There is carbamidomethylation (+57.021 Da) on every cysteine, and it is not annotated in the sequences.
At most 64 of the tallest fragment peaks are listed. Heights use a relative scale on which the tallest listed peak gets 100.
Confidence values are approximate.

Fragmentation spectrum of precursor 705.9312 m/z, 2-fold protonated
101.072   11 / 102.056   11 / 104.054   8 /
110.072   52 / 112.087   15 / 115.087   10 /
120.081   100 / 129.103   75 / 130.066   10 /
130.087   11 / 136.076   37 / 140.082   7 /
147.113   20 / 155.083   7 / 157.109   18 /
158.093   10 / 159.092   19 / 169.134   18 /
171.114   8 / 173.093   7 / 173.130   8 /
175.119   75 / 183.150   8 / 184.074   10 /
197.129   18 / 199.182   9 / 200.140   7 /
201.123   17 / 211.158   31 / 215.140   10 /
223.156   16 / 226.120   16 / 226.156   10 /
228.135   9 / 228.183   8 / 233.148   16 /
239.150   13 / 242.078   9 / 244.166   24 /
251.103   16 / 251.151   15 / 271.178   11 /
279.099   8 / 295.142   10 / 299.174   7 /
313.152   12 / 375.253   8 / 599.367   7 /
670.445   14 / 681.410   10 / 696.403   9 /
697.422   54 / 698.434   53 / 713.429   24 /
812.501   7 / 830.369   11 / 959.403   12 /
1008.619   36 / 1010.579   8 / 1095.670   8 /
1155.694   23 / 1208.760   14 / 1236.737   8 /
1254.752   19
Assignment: RVFPVVPQSLLR (confidence 0.99)
Modifications: none; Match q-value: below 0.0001; From protein: Oxidoreductase (NCU06061, Q7S4Y9); Position in protein: 159-170; Protein's organism: Neurospora crassa; Observed mass: 1409.848 Da
Assigned peaks: 101.072 = imm(Q); 112.087 = imm(R-NH3); 120.081 = imm(F); 157.109 = y1-H2O; 158.093 = y1-NH3; 169.134 = PV-CO internal; 173.130 = SL-CO internal; 175.119 = y1; 197.129 = PV internal; 201.123 = SL internal; 226.120 = PQ internal; 228.183 = a2; 239.150 = b2-NH3; 271.178 = y2-NH3; 295.142 = PQS-H2O internal; 313.152 = PQS internal; 375.253 = a3; 599.367 = b5; 681.410 = b6-NH3; 696.403 = y6-NH3; 697.422 = precursor-NH3^2; 698.434 = b6; 713.429 = y6; 812.501 = y7; 1008.619 = y9; 1010.579 = b9; 1155.694 = y10; 1236.737 = b11; 1254.752 = y11

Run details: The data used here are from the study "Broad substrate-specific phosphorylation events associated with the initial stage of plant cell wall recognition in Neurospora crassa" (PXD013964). The sample was sourced from Neurospora crassa. The sample: strain: FGSC 2489; genotype: wild type; medium: Vogel's salts, pre-grown on 2% sucrose; treatment: D-galacturonic acid + L-rhamnose; dose: 1 mM each; time: 2 minute. The peptides result from digestion with trypsin. Data acquired on Q Exactive.